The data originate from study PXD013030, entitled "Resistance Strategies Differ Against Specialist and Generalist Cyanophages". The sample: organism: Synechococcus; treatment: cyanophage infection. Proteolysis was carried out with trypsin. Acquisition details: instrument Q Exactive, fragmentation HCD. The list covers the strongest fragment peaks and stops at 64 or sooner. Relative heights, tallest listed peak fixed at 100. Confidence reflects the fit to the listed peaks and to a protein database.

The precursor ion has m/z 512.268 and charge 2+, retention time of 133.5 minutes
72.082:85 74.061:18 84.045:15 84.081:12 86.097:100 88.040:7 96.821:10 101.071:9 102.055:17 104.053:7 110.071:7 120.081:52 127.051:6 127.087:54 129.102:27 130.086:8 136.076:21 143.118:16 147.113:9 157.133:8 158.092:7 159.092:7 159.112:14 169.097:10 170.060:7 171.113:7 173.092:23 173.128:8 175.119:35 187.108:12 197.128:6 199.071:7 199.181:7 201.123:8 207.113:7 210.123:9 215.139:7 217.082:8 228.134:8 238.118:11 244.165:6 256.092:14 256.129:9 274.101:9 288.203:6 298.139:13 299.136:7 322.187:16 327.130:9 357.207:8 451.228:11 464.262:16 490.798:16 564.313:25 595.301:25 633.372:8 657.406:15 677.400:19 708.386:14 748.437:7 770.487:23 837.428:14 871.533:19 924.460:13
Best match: VSELMAFAR [0.99]
Calculated mass: 1022.5219 Da
Matched intensity: 45%
Bonds covered: 6 of 8
Assigned peaks: 72.082 Imm-V | 84.045 Imm-E-H2O | 86.097 Imm-L/I | 102.055 Imm-E | 104.053 Imm-M | 120.081 Imm-F | 158.092 y1-NH3 | 159.112 a2 | 169.097 b2-H2O | 175.119 y1 | 187.108 b2 | 199.071 internal-SE-H2O | 217.082 internal-SE | 298.139 b3-H2O | 464.262 y4 | 595.301 y5 | 708.386 y6 | 837.428 y7 | 924.460 y8